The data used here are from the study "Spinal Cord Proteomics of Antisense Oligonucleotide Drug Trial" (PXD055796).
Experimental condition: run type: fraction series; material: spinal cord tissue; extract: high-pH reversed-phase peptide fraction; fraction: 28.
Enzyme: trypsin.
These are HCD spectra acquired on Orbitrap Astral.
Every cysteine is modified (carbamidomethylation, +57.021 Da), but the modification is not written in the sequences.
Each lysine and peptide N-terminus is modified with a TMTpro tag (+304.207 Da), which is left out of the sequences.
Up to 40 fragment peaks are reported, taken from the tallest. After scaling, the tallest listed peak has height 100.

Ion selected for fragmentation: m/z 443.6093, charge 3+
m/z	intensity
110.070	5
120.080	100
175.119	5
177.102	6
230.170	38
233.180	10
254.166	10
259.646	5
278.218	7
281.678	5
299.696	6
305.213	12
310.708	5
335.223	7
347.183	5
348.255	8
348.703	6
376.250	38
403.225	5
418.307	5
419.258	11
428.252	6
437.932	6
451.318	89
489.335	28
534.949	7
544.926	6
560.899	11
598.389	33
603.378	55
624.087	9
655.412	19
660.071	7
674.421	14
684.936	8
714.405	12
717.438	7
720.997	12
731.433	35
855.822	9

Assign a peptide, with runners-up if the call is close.
ALNAGFK, probability 0.99

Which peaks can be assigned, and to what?
120.080 imm F, 451.318 y1, 603.378 b3, 376.250 b1, 731.433 b5, 598.389 y2, 489.335 b2, 655.412 y3, 674.421 b4, 714.405 b5-NH3, 305.213 tag ion, 348.255 a1, 437.932 p-NH3 3+, 299.696 y2 2+